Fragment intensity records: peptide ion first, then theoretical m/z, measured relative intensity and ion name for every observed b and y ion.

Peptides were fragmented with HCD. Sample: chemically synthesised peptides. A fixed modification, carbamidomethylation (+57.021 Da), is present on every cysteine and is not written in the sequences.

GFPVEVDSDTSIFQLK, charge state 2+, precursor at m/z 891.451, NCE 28
789.406; 100% "y14²⁺" / 1153.573; 31% "y10" / 1381.685; 29% "y12" / 1252.642; 25% "y11" / 1038.547; 18% "y9" / 302.150; 12% "b3" / 535.324; 12% "y4" / 836.488; 9% "y7" / 1480.753; 9% "y13" / 147.113; 8% "y1" /
629.329; 8% "b6" / 530.261; 7% "b5" / 951.515; 7% "y8" / 388.255; 6% "y3" / 401.218; 6% "b4" / 260.197; 6% "y2" / 1577.806; 5% "y14" / 862.941; 4% "y15²⁺" / 735.440; 3% "y6" / 205.097; 3% "b2"

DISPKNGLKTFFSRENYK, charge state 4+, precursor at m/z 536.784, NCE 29
639.339; 100% "y16³⁺" / 610.328; 35% "y15³⁺" / 147.113; 23% "y1" / 229.118; 19% "b2" / 531.291; 16% "b14³⁺" / 596.293; 11% "y9²⁺" / 527.798; 11% "b10²⁺" / 802.415; 9% "y13²⁺" / 577.977; 8% "y14³⁺" / 660.341; 6% "y10²⁺" /
712.362; 4% "b7" / 316.150; 3% "b3" / 601.332; 3% "b11²⁺" / 866.462; 3% "y14²⁺" / 478.258; 2% "y11³⁺" / 545.769; 2% "y8²⁺" / 310.176; 2% "y2"

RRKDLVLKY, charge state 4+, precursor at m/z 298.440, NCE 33
278.669; 100% "b4²⁺" / 310.176; 17% "y2" / 221.156; 7% "b3²⁺" / 335.211; 6% "b5²⁺" / 423.260; 5% "y3" / 313.210; 5% "b2" / 186.115; 4% "b4³⁺" / 157.108; 4% "b2²⁺" / 384.746; 3% "b6²⁺" / 182.081; 2% "y1" /
441.304; 1% "b3" / 556.331; 1% "b4" / 669.415; 1% "b5" / 147.773; 1% "b3³⁺"

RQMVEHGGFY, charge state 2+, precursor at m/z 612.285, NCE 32
448.214; 100% "b8²⁺" / 419.703; 52% "b7²⁺" / 644.318; 46% "b5" / 391.192; 42% "b6²⁺" / 521.748; 22% "b9²⁺" / 781.377; 15% "b6" / 515.276; 11% "b4" / 329.150; 8% "y2" / 580.251; 8% "y5" / 182.081; 6% "y1" /
895.420; 5% "b8" / 416.207; 4% "b3" / 838.399; 3% "b7" / 709.294; 1% "y6" / 285.167; 1% "b2" / 443.193; 1% "y4" / 1042.489; 1% "b9" / 808.362; 1% "y7" / 386.171; 1% "y3" / 939.403; 1% "y8" /
322.663; 1% "b5²⁺" / 1067.462; 1% "y9"

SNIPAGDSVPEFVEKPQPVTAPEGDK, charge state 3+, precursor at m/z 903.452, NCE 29
202.082; 100% "b2" / 934.475; 76% "y17²⁺" / 1197.595; 63% "y23²⁺" / 1138.574; 22% "y11" / 545.257; 18% "y5" / 1113.550; 16% "y21²⁺" / 913.463; 16% "y9" / 315.166; 16% "b3" / 1149.068; 11% "y22²⁺" / 1027.526; 9% "y19²⁺" /
984.010; 6% "y18²⁺" / 616.294; 6% "y6" / 1395.711; 5% "y13" / 319.161; 4% "y3" / 717.341; 4% "y7" / 1085.039; 4% "y20²⁺" / 633.838; 4% "y12²⁺" / 821.428; 4% "y15²⁺" / 1266.669; 4% "y12" / 569.791; 3% "y11²⁺" /
898.447; 3% "b17²⁺" / 841.405; 3% "b9" / 747.894; 3% "y14²⁺" / 147.113; 2% "y1" / 1494.780; 2% "y14" / 483.256; 2% "b5" / 540.278; 1% "b6"

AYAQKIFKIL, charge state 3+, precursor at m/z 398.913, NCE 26
480.816; 100% "y8²⁺" / 562.347; 39% "y9²⁺" / 761.528; 32% "y6" / 235.108; 29% "b2" / 520.349; 20% "y4" / 245.186; 19% "y2" / 633.433; 14% "y5" / 132.102; 13% "y1" / 381.268; 11% "y6²⁺" / 373.281; 10% "y3" /
445.297; 7% "y7²⁺" / 889.587; 3% "y7" / 306.145; 2% "b3" / 434.203; 1% "b4" / 317.220; 1% "y5²⁺" / 960.624; 1% "y8" / 532.319; 1% "b9²⁺" / 675.382; 1% "b6" / 822.451; 1% "b7"

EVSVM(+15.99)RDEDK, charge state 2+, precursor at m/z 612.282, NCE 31
995.446; 100% "y8" / 262.140; 71% "y2" / 498.227; 66% "y8²⁺" / 147.113; 55% "y1" / 1077.452; 33% "b9" / 547.761; 24% "y9²⁺" / 962.425; 24% "b8" / 229.118; 23% "b2" / 908.414; 20% "y7" / 833.382; 19% "b7" /
809.346; 19% "y6" / 391.182; 18% "y3" / 316.150; 5% "b3" / 454.711; 5% "y7²⁺"

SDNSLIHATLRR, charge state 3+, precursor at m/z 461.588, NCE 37
175.119; 100% "y1" / 433.770; 31% "y7²⁺" / 377.228; 27% "y6²⁺" / 590.849; 19% "y10²⁺" / 533.828; 17% "y9²⁺" / 490.312; 16% "y8²⁺" / 203.066; 13% "b2" / 648.363; 11% "y11²⁺" / 753.448; 5% "y6" / 308.698; 4% "y5²⁺" /
616.389; 4% "y5"

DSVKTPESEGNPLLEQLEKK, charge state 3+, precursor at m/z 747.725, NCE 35
147.113; 100% "y1" / 887.520; 80% "y7" / 774.436; 67% "y6" / 531.277; 65% "b5" / 549.332; 63% "y9²⁺" / 1097.656; 57% "y9" / 275.208; 49% "y2" / 757.373; 39% "b7" / 1144.512; 37% "b11" / 855.949; 28% "y15²⁺" /
1000.604; 26% "y8" / 404.250; 20% "y3" / 645.393; 20% "y5" / 844.405; 19% "b8" / 1030.469; 19% "b10" / 517.334; 16% "y4" / 203.066; 14% "b2" / 906.473; 14% "y16²⁺" / 430.230; 12% "b4"

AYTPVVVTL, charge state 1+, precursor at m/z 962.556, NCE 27
631.345; 100% "b6" / 627.408; 97% "y6" / 730.413; 59% "b7" / 532.277; 56% "b5" / 336.155; 30% "b3" / 831.461; 18% "b8" / 233.150; 18% "y2" / 235.108; 15% "b2" / 728.455; 14% "y7" / 431.286; 6% "y4" /
332.218; 4% "y3"

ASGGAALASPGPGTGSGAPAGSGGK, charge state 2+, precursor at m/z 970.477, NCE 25
1254.607; 100% "y16" / 1341.639; 99% "y17" / 599.315; 51% "b8" / 528.278; 39% "b7" / 573.299; 35% "y7" / 686.347; 32% "b9" / 415.194; 30% "b6" / 1412.676; 21% "y18" / 671.323; 15% "y17²⁺" / 1100.533; 14% "y14" /
344.156; 13% "b5" / 261.156; 13% "y3" / 1157.555; 11% "y15" / 627.807; 11% "y16²⁺" / 405.209; 10% "y5" / 763.384; 9% "y19²⁺" / 1525.760; 9% "y19"

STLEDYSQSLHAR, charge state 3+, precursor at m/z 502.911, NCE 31
798.422; 100% "y7" / 583.331; 97% "y5" / 603.281; 75% "y10²⁺" / 538.760; 69% "y9²⁺" / 383.215; 67% "y3" / 189.087; 63% "b2" / 711.390; 54% "y6" / 481.246; 45% "y8²⁺" / 1076.512; 42% "y9" / 659.823; 39% "y11²⁺" /
246.156; 37% "y2" / 399.714; 36% "y7²⁺" / 496.299; 34% "y4" / 961.485; 32% "y8" / 175.119; 24% "y1" / 1205.555; 9% "y10" / 292.169; 7% "y5²⁺" / 356.198; 7% "y6²⁺" / 192.111; 4% "y3²⁺" / 302.171; 3% "b3" /
431.214; 2% "b4"